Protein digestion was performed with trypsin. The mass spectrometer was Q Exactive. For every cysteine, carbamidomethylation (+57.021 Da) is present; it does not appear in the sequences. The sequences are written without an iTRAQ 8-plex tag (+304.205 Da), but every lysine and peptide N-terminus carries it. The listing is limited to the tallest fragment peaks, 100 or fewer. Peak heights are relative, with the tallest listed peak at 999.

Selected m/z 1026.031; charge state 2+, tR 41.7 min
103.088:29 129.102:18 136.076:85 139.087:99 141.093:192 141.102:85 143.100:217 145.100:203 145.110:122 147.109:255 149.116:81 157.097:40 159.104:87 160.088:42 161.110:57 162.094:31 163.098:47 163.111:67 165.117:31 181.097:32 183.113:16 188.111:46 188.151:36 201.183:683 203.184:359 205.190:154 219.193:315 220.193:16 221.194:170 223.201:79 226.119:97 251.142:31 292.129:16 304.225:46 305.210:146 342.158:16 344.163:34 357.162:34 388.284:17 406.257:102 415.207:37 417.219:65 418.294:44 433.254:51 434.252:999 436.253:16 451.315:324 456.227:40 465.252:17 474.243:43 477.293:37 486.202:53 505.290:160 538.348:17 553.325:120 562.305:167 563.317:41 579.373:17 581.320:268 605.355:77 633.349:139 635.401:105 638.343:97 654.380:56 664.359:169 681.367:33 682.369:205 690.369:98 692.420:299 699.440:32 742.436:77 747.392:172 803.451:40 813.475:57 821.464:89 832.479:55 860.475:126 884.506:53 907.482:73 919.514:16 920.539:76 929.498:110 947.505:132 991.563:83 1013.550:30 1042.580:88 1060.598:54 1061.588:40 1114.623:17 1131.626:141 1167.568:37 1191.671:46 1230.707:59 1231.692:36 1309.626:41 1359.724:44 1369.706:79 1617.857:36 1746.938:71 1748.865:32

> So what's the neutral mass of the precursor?
The calculation (m/z − 1.00728) × 2 returns 2050.047 Da.

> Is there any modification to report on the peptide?
Yes. To report: deamidation on Q7.

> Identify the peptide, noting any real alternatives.
EFTPQMQ(deam)AAYQK
Assignment confidence: secure
Other candidates: none in contention

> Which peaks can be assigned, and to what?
[(136.076, "imm. Y"), (305.210, "cleaved tag"), (406.257, "a(1)"), (434.252, "b(1)"), (451.315, "y(1)"), (486.202, "internal PQMQ(deam)"), (553.325, "a(2)"), (563.317, "b(2)-18"), (579.373, "y(2)"), (581.320, "b(2)"), (654.380, "a(3)"), (664.359, "b(3)-18"), (682.369, "b(3)"), (742.436, "y(3)"), (813.475, "y(4)"), (884.506, "y(5)"), (907.482, "b(5)"), (1013.550, "y(6)"), (1167.568, "b(7)"), (1309.626, "b(9)"), (1369.706, "y(9)")]

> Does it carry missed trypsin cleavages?
No, none.

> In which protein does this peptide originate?
Hemoglobin subunit delta (HBD, P02042), residues 122 to 133.

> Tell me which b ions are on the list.
b1, b2, b3, b5, b7 and b9.